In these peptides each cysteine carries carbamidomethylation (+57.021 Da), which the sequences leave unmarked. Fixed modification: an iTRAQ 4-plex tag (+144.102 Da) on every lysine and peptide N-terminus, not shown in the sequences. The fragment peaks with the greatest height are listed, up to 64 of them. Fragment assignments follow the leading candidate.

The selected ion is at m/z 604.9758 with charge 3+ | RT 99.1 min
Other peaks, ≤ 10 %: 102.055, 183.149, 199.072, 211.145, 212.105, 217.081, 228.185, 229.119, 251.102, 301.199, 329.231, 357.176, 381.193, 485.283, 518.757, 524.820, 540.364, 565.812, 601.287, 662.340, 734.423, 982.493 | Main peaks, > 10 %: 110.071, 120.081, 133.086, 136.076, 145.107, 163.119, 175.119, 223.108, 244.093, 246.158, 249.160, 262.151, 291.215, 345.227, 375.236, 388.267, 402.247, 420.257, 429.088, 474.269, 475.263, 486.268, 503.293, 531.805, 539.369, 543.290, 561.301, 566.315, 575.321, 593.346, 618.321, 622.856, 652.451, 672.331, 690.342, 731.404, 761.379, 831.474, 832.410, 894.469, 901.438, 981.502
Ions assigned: 175.119 -> y1+ +R, 262.151 -> y2+ +S, 375.236 -> y3+ +I, 503.293 -> y4+ +Q, 618.321 -> y5+ +D, 731.404 -> y6+ +L, 894.469 -> y7+ +Y, 981.502 -> y8+ +S, 246.158 -> b1+ +T, 345.227 -> b2+ +V, 474.269 -> b3+ +E, 561.301 -> b4+ +S, 690.342 -> b5+ +E, 761.379 -> b6+ +A, 832.410 -> b7+ +A, 485.283 -> y4-H2O+, 486.268 -> y4-NH3+, 543.290 -> b4-H2O+, 672.331 -> b5-H2O+, 901.438 -> b8-H2O+, 199.072 -> int(ES-H2O), 217.081 -> int(ES), 223.108 -> int(SY-CO), 229.119 -> int(VE), 244.093 -> int(DQ), 251.102 -> int(SY), 357.176 -> int(LDQ), 102.055 -> imm E, 136.076 -> imm Y
Candidates, best first:
* TVESEAASYLDQISR	very high
Monoisotopic mass: 1811.9023 Da
Precursor mass error: +1.8 ppm
Matched intensity: 57%
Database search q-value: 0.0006
Protein match: Proteasome activator complex subunit 3 (PSME3, P61289)
Position in protein: 167-181
Measured neutral mass: 1811.906 Da

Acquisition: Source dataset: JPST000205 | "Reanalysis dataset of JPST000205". Species: Homo sapiens. Sample conditions: strain: HCT116; material: cells; health: colorectal cancer; itraq mix: metastatic clone (116, 117) vs non-metastatic parent clone (114, 115). The enzyme used for digestion was trypsin. Mass spectrometer: LTQ Orbitrap Velos.